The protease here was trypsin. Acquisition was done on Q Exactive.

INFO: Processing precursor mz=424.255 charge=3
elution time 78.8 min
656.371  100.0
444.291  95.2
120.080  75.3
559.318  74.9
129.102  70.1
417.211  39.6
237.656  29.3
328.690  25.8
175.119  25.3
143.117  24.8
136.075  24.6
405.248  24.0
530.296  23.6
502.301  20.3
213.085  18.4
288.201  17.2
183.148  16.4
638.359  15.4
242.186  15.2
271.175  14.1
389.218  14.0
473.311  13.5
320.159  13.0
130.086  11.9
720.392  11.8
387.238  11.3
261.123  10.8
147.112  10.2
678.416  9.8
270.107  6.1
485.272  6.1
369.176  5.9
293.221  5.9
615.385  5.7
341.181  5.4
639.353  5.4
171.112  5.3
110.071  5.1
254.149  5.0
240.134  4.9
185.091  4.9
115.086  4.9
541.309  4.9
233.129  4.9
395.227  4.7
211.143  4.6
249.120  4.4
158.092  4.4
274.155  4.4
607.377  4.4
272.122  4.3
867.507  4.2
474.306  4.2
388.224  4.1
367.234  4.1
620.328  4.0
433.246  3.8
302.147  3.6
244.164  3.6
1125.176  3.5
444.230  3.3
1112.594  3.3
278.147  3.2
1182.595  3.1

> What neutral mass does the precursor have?
From (m/z − 1.00728) × 3 we get 1269.743 Da.

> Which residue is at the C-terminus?
Arginine, R.

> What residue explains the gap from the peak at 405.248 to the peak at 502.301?
With a residue mass of 97.053, proline (P) matches the gap of 97.053.

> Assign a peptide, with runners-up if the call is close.
LKYPLPDGVLR [98%]

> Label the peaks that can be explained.
136.08 = immonium Y, 158.09 = y(1)-NH3, 175.12 = y(1), 183.15 = int. PL-CO, 185.09 = int. PD-CO, 211.14 = int. PL, 213.09 = int. PD, 233.13 = int. YP-CO, 242.19 = b(2), 261.12 = int. YP, 270.11 = int. PDG, 271.18 = y(2)-NH3, 272.12 = int. DGV, 288.20 = y(2), 328.69 = y(6)²⁺, 369.18 = int. PDGV, 387.24 = b(3)-H2O, 388.22 = b(3)-NH3, 389.22 = int. KYP, 405.25 = b(3), 444.29 = y(4), 474.31 = a(4), 485.27 = b(4)-NH3, 502.30 = b(4), 541.31 = y(5)-H2O, 559.32 = y(5), 615.39 = b(5), 638.36 = y(6)-H2O, 656.37 = y(6)

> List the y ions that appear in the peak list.
y1, y2, y4, y5 and y6.